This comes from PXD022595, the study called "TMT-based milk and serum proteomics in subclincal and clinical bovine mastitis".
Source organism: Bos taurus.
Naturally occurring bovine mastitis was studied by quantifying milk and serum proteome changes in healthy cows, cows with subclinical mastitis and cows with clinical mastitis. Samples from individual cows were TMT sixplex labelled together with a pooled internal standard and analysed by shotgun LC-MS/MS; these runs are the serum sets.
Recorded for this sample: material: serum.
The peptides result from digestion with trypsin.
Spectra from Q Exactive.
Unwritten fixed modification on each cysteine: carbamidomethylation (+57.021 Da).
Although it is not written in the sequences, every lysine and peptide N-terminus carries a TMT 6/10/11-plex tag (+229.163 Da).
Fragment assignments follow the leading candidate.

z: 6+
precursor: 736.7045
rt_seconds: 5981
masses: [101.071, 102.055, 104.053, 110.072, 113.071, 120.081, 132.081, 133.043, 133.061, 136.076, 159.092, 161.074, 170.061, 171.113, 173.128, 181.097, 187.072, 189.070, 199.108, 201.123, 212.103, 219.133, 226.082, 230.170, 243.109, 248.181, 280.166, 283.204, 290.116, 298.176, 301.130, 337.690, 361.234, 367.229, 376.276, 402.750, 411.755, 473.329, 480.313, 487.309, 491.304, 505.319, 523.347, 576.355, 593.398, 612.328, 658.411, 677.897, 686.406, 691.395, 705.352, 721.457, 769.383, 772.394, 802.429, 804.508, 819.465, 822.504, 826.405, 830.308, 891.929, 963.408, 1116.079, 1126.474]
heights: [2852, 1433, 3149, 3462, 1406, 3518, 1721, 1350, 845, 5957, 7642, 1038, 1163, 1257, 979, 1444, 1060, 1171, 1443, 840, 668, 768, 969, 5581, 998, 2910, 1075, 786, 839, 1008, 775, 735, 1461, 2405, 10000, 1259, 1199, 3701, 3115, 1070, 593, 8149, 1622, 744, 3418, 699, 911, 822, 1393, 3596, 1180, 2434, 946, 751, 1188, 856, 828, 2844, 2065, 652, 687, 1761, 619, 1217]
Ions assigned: 376.276 -> y1 +K, 505.319 -> y2 +E, 691.395 -> y3 +W, 819.465 -> y4 +Q, 1116.079 -> y17^2, 367.229 -> b1 +H, 480.313 -> b2 +L, 593.398 -> b3 +I, 721.457 -> b4 +Q, 361.234 -> b4^2, 822.504 -> b5 +T, 411.755 -> b5^2, 612.328 -> b9^2, 705.352 -> b11^2 +GE, 769.383 -> b12^2 +Q, 826.405 -> b13^2 +N, 891.929 -> b14^2 +M, 487.309 -> y2-18, 337.690 -> y3-17^2, 802.429 -> y4-17, 402.750 -> b5-18^2, 161.074 -> GM-28 internal, 171.113 -> IG internal, 173.128 -> TV-28 internal, 181.097 -> TP-18 internal, 187.072 -> GE internal, 189.070 -> GM internal, 199.108 -> TP internal, 201.123 -> TV internal, 243.109 -> QN internal, 280.166 -> PTV-18 internal, 290.116 -> GMT internal, 298.176 -> PTV internal, 301.130 -> HY internal, 101.071 -> imm(Q), 102.055 -> imm(E), 104.053 -> imm(M), 110.072 -> imm(H), 133.043 -> imm(C(cam)), 136.076 -> imm(Y), 159.092 -> imm(W), 230.170 -> whole tag
Best match: HLIQTPSGCGEQNMIGMTPTVIAVHYLDSTDQWEK (confidence 90%)
Precursor error: +0.7 ppm; Bonds covered: 15 of 34; Precursor neutral mass: 4414.183 Da; Order taken from the database: P6-C9, G10-E11, I15-T18, P19-D31